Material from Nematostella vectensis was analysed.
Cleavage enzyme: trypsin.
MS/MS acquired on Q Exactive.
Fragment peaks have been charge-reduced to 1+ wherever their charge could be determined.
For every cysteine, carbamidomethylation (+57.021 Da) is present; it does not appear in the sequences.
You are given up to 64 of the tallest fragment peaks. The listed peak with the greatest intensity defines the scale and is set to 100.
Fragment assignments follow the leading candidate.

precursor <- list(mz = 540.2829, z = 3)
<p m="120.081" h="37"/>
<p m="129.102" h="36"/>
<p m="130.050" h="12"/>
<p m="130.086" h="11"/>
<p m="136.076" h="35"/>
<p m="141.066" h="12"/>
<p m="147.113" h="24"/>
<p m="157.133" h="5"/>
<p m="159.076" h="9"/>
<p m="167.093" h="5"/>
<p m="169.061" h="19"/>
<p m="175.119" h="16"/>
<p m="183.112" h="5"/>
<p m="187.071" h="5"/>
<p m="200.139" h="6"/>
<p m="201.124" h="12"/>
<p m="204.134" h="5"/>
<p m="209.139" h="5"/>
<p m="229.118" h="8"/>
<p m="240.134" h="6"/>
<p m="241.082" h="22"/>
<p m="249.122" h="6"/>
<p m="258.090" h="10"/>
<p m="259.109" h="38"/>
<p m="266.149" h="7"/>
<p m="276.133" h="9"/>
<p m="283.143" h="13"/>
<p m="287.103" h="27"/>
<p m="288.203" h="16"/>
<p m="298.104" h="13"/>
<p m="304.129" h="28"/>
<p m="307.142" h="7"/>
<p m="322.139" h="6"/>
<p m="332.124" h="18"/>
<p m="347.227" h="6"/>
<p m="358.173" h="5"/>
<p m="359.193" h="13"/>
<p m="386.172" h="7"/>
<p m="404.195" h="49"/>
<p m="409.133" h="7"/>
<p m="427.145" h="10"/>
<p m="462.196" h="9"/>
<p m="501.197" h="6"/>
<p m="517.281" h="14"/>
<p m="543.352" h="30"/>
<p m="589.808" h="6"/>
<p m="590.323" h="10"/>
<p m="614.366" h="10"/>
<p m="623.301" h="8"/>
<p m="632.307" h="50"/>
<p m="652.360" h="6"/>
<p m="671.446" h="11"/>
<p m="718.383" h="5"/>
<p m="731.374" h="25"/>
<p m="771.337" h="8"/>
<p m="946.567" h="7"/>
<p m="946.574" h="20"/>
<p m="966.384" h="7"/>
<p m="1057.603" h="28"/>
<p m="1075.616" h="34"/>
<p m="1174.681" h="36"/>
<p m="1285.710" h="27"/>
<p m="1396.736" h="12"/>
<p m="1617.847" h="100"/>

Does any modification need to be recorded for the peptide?
The answer is no.

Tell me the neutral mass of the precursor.
1617.827 Da; that is (m/z − 1.00728) times 3.

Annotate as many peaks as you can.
[(147.113, "y1 +K"), (347.227, "y3 +SL"), (543.352, "y5 +PV"), (671.446, "y6 +K"), (946.574, "y8 +FQ"), (1075.616, "y9 +E"), (1174.681, "y10 +V"), (652.360, "y11++ +E"), (187.071, "b2 +EG"), (129.102, "y1-H2O"), (130.086, "y1-NH3"), (1057.603, "y9-H2O"), (1285.710, "y11-H2O"), (169.061, "b2-H2O"), (298.104, "b3-H2O"), (427.145, "b4-H2O"), (159.076, "a2"), (120.081, "F immonium")]

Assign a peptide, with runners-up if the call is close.
EGEEVEFQKPVSLK (confident)

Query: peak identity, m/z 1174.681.
The signal at m/z 1174.681 is annotated y10: the last 10 residues (VEFQKPVSLK), charge 1+.

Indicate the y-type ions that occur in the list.
y1, y3, y5, y6, y8, y9, y10 and y11.

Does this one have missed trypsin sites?
No.